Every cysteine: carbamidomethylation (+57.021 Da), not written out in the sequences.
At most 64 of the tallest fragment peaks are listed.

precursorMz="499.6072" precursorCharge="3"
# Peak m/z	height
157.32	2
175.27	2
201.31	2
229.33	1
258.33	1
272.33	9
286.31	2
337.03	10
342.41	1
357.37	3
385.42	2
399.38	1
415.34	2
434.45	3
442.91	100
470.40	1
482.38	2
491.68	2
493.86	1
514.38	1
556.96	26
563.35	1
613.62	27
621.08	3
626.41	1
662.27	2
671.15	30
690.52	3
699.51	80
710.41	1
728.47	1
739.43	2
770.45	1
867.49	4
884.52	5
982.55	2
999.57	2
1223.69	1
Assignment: VGDLLDPDVLRQ[+0.9840]R
Probability correct: 0.95
Close rivals: none
PTMs: deamidation on Q12; Monoisotopic mass: 1495.7995 Da; Matched intensity: 86%; Bonds covered: 7 of 12; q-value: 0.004; Order taken from the database: L5-D6, P7-D8, V9-Q12
Fragment assignments: y_1 = 175.27, b_3 = 272.33, y_2-H2O = 286.31, y_5^2 = 337.03, a_4 = 357.37, b_4 = 385.42, y_7^2 = 442.91, y_9^2 = 556.96, y_10^2 or b_6 = 613.62, y_11^2 = 671.15, y_12-H2O^2 = 690.52, y_12^2 = 699.51

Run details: The sample: run type: fraction series; organism: Candidatus Nanohaloarchaeum antarcticus with Halorubrum lacusprofundi (enrichment co-culture); material: cells (whole cell protein extract); extract: SDS-PAGE gel slice, in-gel trypsin digest; fraction: gel slice 52-95 kDa. Proteolysis was carried out with trypsin. These spectra were measured on Orbitrap Fusion Lumos. Fragment m/z values are accurate only to about 0.5.